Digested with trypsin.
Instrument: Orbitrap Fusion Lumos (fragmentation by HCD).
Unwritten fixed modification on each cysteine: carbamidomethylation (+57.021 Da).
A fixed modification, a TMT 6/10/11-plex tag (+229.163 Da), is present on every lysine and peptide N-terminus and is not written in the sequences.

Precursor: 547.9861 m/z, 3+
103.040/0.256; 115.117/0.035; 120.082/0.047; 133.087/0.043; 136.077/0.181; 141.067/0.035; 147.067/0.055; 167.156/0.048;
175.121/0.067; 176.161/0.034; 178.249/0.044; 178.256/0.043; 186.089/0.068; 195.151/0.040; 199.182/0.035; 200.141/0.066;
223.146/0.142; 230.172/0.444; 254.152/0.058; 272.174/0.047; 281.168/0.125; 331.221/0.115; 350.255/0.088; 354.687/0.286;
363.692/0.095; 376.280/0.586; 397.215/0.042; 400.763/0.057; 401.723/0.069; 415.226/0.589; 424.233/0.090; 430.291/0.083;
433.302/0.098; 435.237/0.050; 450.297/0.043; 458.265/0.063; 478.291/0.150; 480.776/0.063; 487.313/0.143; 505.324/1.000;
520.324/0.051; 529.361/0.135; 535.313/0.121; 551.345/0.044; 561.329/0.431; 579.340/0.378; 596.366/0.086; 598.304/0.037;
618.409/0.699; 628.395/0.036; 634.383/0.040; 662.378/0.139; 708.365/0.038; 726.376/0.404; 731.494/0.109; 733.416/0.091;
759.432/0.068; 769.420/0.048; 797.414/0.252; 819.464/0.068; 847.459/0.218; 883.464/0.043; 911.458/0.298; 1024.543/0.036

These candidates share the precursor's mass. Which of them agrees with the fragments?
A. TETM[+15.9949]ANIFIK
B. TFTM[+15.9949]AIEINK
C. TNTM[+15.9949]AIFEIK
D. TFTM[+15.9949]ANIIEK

D, which is TFTM[+15.9949]ANIIEK.

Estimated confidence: 99%
Fragment assignments:
y1 +K	376.280
y2 +E	505.324
y3 +I	618.409
y4 +I	731.494
b1 +T	331.221
b2 +F	478.291
b3 +T	579.340
b4 +M[+15.9949]	726.376
b5 +A	797.414
b6 +N	911.458
b7 +I	1024.543
y2-H2O	487.313
b3-H2O	561.329
b4-CH4SO	662.378
b4-H2O	708.365
b5-CH4SO	733.416
b6-CH4SO	847.459
a2	450.297
a3	551.345
a5	769.420
a6	883.464
int. AN	186.089
immonium F	120.082
whole tag	230.172